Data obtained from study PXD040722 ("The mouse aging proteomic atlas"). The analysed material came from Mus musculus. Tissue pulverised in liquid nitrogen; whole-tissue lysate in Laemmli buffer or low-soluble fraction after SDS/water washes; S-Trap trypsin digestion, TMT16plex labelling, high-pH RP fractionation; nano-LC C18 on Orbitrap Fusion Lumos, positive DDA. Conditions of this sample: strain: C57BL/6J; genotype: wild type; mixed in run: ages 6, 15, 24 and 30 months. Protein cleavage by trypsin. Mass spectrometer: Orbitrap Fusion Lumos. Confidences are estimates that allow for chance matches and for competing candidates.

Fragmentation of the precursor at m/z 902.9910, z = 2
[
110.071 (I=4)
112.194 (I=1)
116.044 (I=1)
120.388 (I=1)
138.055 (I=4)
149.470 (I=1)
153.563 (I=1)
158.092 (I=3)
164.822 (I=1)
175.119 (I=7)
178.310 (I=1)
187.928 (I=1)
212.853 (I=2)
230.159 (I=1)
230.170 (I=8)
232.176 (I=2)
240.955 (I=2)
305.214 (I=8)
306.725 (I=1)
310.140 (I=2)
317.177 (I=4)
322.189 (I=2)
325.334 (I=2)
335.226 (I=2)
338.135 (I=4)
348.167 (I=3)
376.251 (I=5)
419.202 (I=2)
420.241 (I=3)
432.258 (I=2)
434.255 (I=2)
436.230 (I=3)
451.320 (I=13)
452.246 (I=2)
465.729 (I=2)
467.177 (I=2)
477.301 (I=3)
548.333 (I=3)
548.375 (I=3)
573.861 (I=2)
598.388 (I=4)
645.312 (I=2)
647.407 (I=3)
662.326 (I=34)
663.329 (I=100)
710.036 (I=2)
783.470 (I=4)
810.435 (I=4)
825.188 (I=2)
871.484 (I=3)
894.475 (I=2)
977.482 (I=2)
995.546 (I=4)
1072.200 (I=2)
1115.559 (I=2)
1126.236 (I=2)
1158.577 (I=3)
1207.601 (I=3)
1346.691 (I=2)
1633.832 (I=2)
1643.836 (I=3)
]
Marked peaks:
ion	m/z
y1	451.32
y2	598.39
y4	783.47
y6	995.55
y7	1158.58
b1	376.25
b2	477.30
b3	548.33
b4	647.41
b5	810.44
b9	1207.60
precursor-NH3²⁺	894.48
cleaved tag	305.21
Best candidate: (+304.21)-ATAVM(+31.99)PDGQFK(+304.21) (fairly confident)
PTMs: a TMTpro tag on the N-terminus, dioxidation on M5 and a TMTpro tag on K11; Molecular formula: C67[13C]14H131N15[15N]4O24S; Theoretical neutral mass: 1803.9686 Da; Mass error: -0.6 ppm; Taxon: Mus musculus